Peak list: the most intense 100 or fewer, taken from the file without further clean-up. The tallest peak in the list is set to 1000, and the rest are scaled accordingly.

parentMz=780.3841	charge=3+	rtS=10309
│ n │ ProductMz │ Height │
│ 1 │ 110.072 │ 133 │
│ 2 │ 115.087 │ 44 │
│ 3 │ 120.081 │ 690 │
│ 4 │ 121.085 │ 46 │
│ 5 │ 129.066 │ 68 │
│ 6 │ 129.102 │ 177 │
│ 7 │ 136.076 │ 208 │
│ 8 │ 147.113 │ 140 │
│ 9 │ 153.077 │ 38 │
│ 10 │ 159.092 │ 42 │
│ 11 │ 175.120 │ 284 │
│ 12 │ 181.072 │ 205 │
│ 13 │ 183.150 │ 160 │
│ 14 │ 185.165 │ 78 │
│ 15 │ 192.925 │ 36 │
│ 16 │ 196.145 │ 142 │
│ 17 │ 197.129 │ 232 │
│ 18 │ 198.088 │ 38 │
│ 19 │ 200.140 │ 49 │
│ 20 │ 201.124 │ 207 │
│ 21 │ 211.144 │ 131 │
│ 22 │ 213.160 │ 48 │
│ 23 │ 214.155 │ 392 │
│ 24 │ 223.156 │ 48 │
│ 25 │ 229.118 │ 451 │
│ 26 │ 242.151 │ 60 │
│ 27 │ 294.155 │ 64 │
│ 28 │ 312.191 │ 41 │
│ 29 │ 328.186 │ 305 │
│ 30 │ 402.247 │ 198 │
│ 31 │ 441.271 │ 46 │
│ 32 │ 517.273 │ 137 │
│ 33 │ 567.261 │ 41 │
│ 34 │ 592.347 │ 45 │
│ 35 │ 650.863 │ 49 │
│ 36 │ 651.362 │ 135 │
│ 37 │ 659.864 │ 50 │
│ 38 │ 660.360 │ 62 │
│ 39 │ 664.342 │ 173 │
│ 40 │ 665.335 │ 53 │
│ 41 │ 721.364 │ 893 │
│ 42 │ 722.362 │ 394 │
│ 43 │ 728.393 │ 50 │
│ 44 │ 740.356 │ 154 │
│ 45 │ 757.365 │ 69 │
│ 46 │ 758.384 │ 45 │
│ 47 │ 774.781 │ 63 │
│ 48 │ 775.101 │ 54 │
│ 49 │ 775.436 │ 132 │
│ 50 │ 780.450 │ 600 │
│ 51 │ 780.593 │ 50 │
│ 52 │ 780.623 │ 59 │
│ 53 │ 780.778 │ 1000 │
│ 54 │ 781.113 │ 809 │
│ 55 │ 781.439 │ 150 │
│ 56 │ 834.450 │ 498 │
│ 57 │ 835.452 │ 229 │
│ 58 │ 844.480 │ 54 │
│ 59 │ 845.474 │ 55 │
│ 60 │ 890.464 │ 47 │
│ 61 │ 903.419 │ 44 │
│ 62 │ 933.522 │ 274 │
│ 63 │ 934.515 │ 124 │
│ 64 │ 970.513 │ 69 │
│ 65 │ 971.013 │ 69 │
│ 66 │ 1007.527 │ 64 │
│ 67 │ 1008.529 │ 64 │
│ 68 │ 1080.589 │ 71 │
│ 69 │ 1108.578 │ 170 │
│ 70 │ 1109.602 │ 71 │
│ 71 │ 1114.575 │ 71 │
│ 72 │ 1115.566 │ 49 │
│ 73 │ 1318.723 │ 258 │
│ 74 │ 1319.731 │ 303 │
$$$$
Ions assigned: 120.081 [F immonium], 121.085 [F immonium isotope], 175.120 [y1], 185.165 [int. VI-CO], 201.124 [a2], 213.160 [int. VI], 229.118 [b2], 328.186 [b3], 402.247 [y3], 441.271 [b4], 517.273 [y4], 664.342 [y5], 721.364 [y6], 722.362 [y6 isotope], 740.356 [b7-NH3], 757.365 [b7], 834.450 [y7], 835.452 [y7 isotope], 933.522 [y8], 1080.589 [y9]
Hits: {"VEVISNDPSGC(+57.02)TFVLGFDNLR": "99%"}
Modifications: carbamidomethylation on C11
Precursor error: +1.8 ppm
Intensity explained: 41%
Backbone bonds with an ion: 12 of 20
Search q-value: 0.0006
Residues the ladder does not order: V1-E2, S5-D7, P8-T12, N19-L20

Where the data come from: Proteolytic enzyme: trypsin. MS used: Q Exactive.